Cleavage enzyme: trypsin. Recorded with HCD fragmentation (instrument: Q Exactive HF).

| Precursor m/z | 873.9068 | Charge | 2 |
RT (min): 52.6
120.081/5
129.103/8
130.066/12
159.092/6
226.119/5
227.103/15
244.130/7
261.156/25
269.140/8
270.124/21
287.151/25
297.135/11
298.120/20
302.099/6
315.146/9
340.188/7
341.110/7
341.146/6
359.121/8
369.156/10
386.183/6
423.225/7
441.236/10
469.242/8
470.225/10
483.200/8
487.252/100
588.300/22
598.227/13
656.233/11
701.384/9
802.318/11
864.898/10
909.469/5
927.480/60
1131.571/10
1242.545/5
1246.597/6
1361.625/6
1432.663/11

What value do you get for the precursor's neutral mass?
It comes to 1745.799 Da, via (m/z − 1.00728) × 2.

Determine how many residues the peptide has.
The peptide has 15 residues.

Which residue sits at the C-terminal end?
Lysine, written K.

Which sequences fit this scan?
QWADDGFPELTPENK (confidence 99%)

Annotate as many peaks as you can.
487.25 → y4+
927.48 → y8+
261.16 → y2+
287.15 → a2+
588.30 → y5+
298.12 → b2-NH3+
227.10 → internal-PE
598.23 → b5-H2O+
656.23 → b6-NH3+
297.14 → b2-H2O+
802.32 → b7-H2O+
1432.66 → y13+
369.16 → b3-NH3+
1131.57 → y10+
441.24 → internal-PELT
864.90 → p-H2O++
470.23 → y4-NH3+
701.38 → y6+
315.15 → b2+
359.12 → internal-ADDG
483.20 → b4-H2O+
129.10 → y1-H2O+
469.24 → y4-H2O+
340.19 → internal-PEL
244.13 → y2-NH3+
341.15 → internal-PEN
302.10 → internal-ADD
1246.60 → y11+
386.18 → b3+
1361.63 → y12+
159.09 → W immonium
120.08 → F immonium
909.47 → y8-H2O+
1242.55 → b11-H2O+

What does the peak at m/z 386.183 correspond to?
The signal at m/z 386.183 is annotated b3+: the first 3 residues (QWA), charge 1+.

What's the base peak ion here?
The peak at m/z 487.252 comes from y4+, that is, the last 4 residues (PENK), charge 1+.

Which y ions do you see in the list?
y2, y4, y5, y6, y8, y10, y11, y12 and y13.